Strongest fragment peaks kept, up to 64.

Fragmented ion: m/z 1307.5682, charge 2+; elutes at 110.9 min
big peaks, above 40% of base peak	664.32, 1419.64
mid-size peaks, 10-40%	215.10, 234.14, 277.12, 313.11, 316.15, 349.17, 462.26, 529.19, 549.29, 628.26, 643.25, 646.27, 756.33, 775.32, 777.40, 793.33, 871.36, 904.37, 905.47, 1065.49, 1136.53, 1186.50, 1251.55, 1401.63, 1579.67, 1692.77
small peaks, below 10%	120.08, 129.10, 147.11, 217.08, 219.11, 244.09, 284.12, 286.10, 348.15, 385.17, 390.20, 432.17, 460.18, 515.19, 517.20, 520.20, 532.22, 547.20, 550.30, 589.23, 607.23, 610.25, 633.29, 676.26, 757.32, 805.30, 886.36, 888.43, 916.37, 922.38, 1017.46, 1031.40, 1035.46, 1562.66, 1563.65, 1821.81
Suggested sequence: VDTSN(+0.98)GAFELC(+57.02)PADAC(+57.02)QIDSLDSK
ID confidence: probable, 95%
Modifications: deamidation on N5, carbamidomethylation on C11 and carbamidomethylation on C16
Chemical formula: C107H168N28O44S2
Share of listed intensity explained: 73%
Bond coverage: 17 of 23
Observed mass: 2613.122 Da
Stretches of unproven order: V1-D2, S4-A7, P12-A13, C16-Q17
Peak labels: [(120.08, "immonium F"), (129.10, "y1-18"), (147.11, "y1"), (215.10, "b2"), (217.08, "int. DT"), (219.11, "int. AF"), (234.14, "y2"), (244.09, "int. N(+0.98)GA"), (277.12, "int. FE"), (284.12, "int. PAD"), (316.15, "b3"), (348.15, "int. AFE"), (349.17, "y3"), (385.17, "b4-18"), (390.20, "int. FEL"), (462.26, "y4"), (515.19, "int. PADAC(+57.02)"), (549.29, "y5"), (628.26, "b7-18"), (643.25, "int. PADAC(+57.02)Q"), (646.27, "b7"), (664.32, "y6"), (775.32, "b8-18"), (777.40, "y7"), (793.33, "b8"), (888.43, "y8-17"), (904.37, "b9-18"), (922.38, "b9"), (1017.46, "b10-18"), (1035.46, "b10"), (1065.49, "y9"), (1136.53, "y10"), (1251.55, "y11"), (1401.63, "y13-18"), (1419.64, "y13"), (1579.67, "y14"), (1692.77, "y15"), (1821.81, "y16")]

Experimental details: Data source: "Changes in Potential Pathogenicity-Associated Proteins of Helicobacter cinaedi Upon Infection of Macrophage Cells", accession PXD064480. The sample is from Helicobacter cinaedi CCUG 18818 = ATCC BAA-847. Sample conditions: strain: ATCC BAA-847. Protease for the digest: trypsin. The instrument used was Q Exactive HF.